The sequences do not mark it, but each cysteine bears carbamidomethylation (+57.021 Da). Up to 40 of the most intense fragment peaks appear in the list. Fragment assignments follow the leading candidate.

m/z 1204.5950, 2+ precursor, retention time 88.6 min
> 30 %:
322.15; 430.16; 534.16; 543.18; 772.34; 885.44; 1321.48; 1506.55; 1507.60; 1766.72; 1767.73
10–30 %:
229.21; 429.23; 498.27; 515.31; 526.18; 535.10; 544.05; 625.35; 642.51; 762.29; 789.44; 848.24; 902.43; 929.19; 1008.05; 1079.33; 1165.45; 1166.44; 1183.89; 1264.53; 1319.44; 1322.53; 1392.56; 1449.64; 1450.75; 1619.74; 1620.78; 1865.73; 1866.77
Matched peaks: 322.15 is y2, 534.16 is y4, 848.24 is y7, 1165.45 is y10, 1264.53 is y11, 1321.48 is y12, 1392.56 is y13, 1449.64 is y14, 1506.55 is y15, 1619.74 is y16, 1766.72 is y17, 1865.73 is y18, 430.16 is b4, 543.18 is b5, 642.51 is b6, 789.44 is b7, 902.43 is b8, 526.18 is b5-NH3, 625.35 is b6-NH3, 772.34 is b7-NH3, 885.44 is b8-NH3, 515.31 is a5, 535.10 is y4 13C, 544.05 is b5 13C, 1166.44 is y10 13C, 1322.53 is y12 13C, 1507.60 is y15 13C, 1767.73 is y17 13C, 1866.77 is y18 13C
Likeliest peptide: NSNNIVFLGGAGVSTESNIPDFR (99%)
PTMs: none; Calculated monoisotopic mass: 2407.1768 Da; Mass error: -0.6 ppm; Share of listed intensity explained: 82%; Backbone bonds with an ion: 13 of 22; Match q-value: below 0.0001; Observed mass: 2407.175 Da

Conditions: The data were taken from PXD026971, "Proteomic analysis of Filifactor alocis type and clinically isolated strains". Source organism: Filifactor alocis. The sample: material: cells; medium: fastidious anaerobe agar; time: 3 days; extract: tryptic digest (PreOmics iST). Enzyme used for proteolysis: trypsin. The instrument was Orbitrap Fusion, and the fragmentation method was HCD. Fragment m/z values are accurate only to about 0.5.